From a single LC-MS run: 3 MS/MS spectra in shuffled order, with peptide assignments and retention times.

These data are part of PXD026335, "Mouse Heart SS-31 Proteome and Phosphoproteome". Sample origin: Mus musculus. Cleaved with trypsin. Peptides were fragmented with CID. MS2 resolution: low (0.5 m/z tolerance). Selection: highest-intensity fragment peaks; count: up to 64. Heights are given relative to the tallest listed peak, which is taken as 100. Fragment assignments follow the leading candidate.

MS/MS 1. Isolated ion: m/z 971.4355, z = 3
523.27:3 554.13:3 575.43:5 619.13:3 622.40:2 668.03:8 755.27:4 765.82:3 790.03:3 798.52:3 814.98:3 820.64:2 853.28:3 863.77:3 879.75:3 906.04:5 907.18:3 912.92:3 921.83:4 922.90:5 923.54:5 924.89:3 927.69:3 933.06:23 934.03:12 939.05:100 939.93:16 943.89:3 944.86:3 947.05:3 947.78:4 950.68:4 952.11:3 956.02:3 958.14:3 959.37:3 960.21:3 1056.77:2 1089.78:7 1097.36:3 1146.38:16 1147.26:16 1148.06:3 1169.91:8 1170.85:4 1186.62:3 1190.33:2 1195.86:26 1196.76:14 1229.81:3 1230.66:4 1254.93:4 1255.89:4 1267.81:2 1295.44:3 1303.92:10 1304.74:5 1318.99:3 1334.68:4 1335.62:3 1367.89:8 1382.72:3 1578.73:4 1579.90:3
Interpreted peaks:
523.27: y4
622.40: y5 +V
1382.72: y12
1578.73: y14 +PV
790.03: y14 2+
575.43: b5
1334.68: b12
1089.78: b20 2+
1146.38: b21 2+ +I
1195.86: b22 2+ +V
1303.92: b24 2+ +SE
1367.89: b25 2+ +Q
619.13: b12-H3PO4 2+
1097.36: b21-H3PO4 2+
1190.33: b23-H3PO4 2+
1254.93: b24-H3PO4 2+
1318.99: b25-H3PO4 2+
939.05: precursor-H3PO4 3+
1335.62: b12 iso1
1579.90: y14 iso1
Best hit: RGS(+79.97)GHPAYAEVEPVGEKEGFIVSEQC(+57.02) (90%); RGSGHPAY(+79.97)AEVEPVGEKEGFIVSEQC(+57.02) (10%)
Positional isomers that this scan does not fully resolve.
tR = 74.2 min

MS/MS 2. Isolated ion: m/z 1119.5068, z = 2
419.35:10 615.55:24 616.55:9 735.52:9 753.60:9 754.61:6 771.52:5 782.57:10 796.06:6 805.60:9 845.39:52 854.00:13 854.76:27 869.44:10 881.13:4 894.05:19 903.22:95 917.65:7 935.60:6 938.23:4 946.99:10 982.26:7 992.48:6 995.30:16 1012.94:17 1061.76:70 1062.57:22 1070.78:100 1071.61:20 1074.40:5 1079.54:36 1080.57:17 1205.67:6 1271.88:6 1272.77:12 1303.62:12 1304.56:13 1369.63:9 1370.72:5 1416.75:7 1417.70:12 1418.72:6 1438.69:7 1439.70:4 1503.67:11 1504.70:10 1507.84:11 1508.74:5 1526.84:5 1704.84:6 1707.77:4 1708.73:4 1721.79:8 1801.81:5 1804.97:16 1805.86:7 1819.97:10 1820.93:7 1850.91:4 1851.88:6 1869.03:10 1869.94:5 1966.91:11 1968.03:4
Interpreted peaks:
419.35: y3 +FPR
615.55: y5 +PV
782.57: y6 +S(+79.97)
869.44: y7 +S
1079.54: y9 +PL
1303.62: y11 +GS(+79.97)
1416.75: y12 +L
1503.67: y13 +S
1707.77: y15 +GF
854.76: y15 2+
1804.97: y16 +P
903.22: y16 2+
735.52: b8
935.60: b10 +SL
992.48: b11 +G
1369.63: b14 +S(+79.97)PL
1819.97: b18
1966.91: b19 +F
771.52: y7-H3PO4
1205.67: y11-H3PO4
805.60: y15-H3PO4 2+
845.39: y15-H2O 2+
854.00: y16-H3PO4 2+
894.05: y16-H2O 2+
917.65: b10-H2O
1061.76: b12-H3PO4
1271.88: b14-H3PO4
1438.69: b15-H2O
1721.79: b18-H3PO4
1801.81: b18-H2O
1869.03: b19-H3PO4
1070.78: precursor-H3PO4 2+
616.55: y5 iso1
1080.57: y9 iso1
1370.72: b14 iso1
1439.70: b15-H2O iso1
1504.70: y13 iso1
1708.73: y15 iso1
1805.86: y16 iso1
1820.93: b18 iso1
1869.94: b19-H3PO4 iso1
1968.03: b19 iso1
Best hit: TFGGAPGFSLGS(+79.97)PLSS(+79.97)PVFPR (95%); TFGGAPGFSLGS(+79.97)PLS(+79.97)SPVFPR (5%)
Positional isomers that this scan does not fully resolve.
tR = 104.1 min

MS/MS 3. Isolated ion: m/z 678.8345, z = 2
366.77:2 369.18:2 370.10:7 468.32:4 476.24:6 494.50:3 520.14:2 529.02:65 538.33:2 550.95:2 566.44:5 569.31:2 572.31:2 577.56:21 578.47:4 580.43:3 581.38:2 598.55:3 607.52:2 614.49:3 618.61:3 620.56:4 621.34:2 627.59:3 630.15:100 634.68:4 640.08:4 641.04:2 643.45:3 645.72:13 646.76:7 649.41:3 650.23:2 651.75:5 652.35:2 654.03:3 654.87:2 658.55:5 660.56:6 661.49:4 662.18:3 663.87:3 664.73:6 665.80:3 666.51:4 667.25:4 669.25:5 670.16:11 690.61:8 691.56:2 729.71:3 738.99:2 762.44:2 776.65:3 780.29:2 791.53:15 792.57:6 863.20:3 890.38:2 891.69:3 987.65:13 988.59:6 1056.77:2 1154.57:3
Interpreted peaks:
476.24: y4
577.56: y5 +T
690.61: y6 +I
791.53: y7 +T
987.65: y9 +PV
370.10: b3 +AMS(+79.97)
566.44: b5 +PV
667.25: b6 +T
780.29: b7 +I
1056.77: y10-H3PO4
529.02: y10-H3PO4 2+
369.18: b4-H3PO4
468.32: b5-H3PO4
569.31: b6-H3PO4
649.41: b6-H2O
762.44: b7-H2O
538.33: a5
630.15: precursor-H3PO4 2+
670.16: precursor-H2O 2+
578.47: y5 iso1
691.56: y6 iso1
792.57: y7 iso1
988.59: y9 iso1
Best hit: AMS(+79.97)PVTITTISR (99%)
tR = 76.0 min